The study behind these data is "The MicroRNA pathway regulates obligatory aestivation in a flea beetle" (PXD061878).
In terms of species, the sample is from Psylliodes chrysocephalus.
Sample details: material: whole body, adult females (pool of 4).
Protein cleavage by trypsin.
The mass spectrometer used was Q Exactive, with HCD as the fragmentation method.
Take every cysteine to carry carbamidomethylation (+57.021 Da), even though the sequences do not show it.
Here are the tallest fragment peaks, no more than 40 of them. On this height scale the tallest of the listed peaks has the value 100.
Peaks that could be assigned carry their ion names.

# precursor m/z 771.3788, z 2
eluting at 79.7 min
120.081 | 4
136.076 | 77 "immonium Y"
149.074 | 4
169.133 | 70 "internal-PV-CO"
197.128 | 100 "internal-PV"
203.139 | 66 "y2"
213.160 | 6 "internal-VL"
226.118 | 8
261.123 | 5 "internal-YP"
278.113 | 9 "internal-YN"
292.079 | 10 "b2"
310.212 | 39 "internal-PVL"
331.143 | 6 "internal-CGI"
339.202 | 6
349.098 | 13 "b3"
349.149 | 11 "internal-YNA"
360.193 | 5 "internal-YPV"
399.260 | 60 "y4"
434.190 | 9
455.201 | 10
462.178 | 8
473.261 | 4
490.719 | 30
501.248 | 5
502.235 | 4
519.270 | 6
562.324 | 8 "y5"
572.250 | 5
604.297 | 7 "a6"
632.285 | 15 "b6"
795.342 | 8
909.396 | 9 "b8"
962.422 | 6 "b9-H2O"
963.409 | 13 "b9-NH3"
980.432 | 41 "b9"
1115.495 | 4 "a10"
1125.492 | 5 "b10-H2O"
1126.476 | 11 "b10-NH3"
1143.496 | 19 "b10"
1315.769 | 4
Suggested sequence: MCGIGLYNAYPVLA
P(correct): 99%
Could also be: nothing close
Modifications: only the fixed ones
Theoretical neutral mass: 1540.7418 Da
Error: +0.8 ppm
Share of listed intensity explained: 84%
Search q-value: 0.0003
Protein: Uncharacterized protein (PSYICH_LOCUS10087, A0A9P0GHP2)
Residues: 307-320
Protein's organism: Psylliodes chrysocephalus
Precursor neutral mass: 1540.743 Da